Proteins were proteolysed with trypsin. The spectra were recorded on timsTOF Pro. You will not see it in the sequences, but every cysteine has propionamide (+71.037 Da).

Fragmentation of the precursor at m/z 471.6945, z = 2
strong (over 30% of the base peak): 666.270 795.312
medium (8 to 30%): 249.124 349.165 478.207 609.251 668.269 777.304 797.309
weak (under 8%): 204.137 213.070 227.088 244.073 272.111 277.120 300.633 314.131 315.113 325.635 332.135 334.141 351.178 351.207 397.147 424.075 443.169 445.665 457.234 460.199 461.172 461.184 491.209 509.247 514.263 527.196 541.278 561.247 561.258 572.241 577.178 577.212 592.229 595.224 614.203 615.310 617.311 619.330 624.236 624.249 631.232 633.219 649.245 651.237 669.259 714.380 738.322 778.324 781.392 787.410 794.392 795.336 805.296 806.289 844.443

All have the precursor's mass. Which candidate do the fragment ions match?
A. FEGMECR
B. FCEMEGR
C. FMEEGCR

Chosen: A (FEGMECR). Matches (b and y ions) = 7 for A, 1 for B and 2 for C.

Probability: 0.99
Peak assignments: 349.165 y2, 478.207 y3, 609.251 y4, 666.270 y5, 795.312 y6, 277.120 b2, 334.141 b3, 332.135 y2-NH3, 460.199 y3-H2O, 461.184 y3-NH3, 592.229 y4-NH3, 649.245 y5-NH3, 777.304 y6-H2O, 249.124 a2